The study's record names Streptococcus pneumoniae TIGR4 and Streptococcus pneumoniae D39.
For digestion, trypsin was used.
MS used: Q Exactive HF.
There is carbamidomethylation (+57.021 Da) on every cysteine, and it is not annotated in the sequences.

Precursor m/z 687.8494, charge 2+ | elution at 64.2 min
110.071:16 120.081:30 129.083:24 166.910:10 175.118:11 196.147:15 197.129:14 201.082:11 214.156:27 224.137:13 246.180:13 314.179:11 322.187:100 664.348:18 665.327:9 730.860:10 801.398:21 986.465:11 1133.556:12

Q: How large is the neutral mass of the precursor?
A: M = (m/z − 1.00728) × 2 = 1373.684 Da.

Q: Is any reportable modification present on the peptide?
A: The answer is no.

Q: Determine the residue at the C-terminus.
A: It is arginine (R).

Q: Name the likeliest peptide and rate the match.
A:
1. QIFGQHGLGDFR (99%)

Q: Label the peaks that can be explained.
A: 110.071 imm(H); 120.081 imm(F); 175.118 y1; 214.156 a2; 224.137 b2-H2O; 322.187 y2; 664.348 y6; 801.398 y7; 986.465 y9; 1133.556 y10

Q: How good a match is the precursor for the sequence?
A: Calc. m/z 687.8493, error +0.2 ppm.